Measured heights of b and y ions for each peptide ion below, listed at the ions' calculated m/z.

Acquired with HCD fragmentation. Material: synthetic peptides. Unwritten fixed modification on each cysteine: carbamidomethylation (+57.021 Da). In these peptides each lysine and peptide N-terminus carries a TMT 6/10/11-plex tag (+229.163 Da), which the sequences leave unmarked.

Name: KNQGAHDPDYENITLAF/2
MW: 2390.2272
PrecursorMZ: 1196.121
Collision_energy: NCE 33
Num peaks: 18
237.12 2 y2
587.43 8 b1
653.87 4 b8++
701.47 5 b2
711.38 66 b9++
792.91 17 b10++
829.53 7 b3
857.43 37 b11++
886.55 6 b4
914.45 100 b12++
970.49 1 y8
971.00 43 b13++
1021.52 23 b14++
1078.06 11 b15++
1094.65 14 b6
1113.58 12 b16++
1209.67 67 b7
1421.75 5 b9

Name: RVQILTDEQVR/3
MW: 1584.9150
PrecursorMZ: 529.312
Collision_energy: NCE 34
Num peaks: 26
175.12 27 y1
193.64 4 b1++
243.17 3 b2++
274.19 2 y2
307.20 10 b3++
363.74 8 b4++
374.19 1 y6++
402.25 13 y3
420.29 15 b5++
430.73 1 y7++
470.81 6 b6++
485.34 5 b2
528.32 100 b7++
531.29 43 y4
592.85 32 b8++
613.40 2 b3
646.32 14 y5
656.87 37 b9++
706.41 9 b10++
726.48 2 b4
747.36 32 y6
839.57 2 b5
860.45 13 y7
973.53 2 y8
1101.59 1 y9
1184.68 1 b8

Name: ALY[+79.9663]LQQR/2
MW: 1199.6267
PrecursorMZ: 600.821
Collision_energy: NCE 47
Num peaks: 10
175.12 74 y1
301.21 71 b1
303.18 21 y2
414.29 100 b2
431.24 9 y3
544.32 8 y4
657.32 68 b3
770.41 9 b4
898.46 3 b5
900.43 3 y6

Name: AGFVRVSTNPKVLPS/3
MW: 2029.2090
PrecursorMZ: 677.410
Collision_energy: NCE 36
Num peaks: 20
203.10 100 y2
301.21 15 b1
316.19 15 y3
358.23 5 b2
380.74 22 b5++
473.79 5 b7++
505.30 20 b3
524.31 5 b8++
581.33 25 b9++
604.37 20 b4
629.86 5 b10++
713.93 2 y11++
760.47 2 b5
808.49 20 b11++
837.00 31 y13++
858.02 19 b12++
865.51 5 y14++
869.57 10 y6
914.56 15 b13++
1161.66 3 b9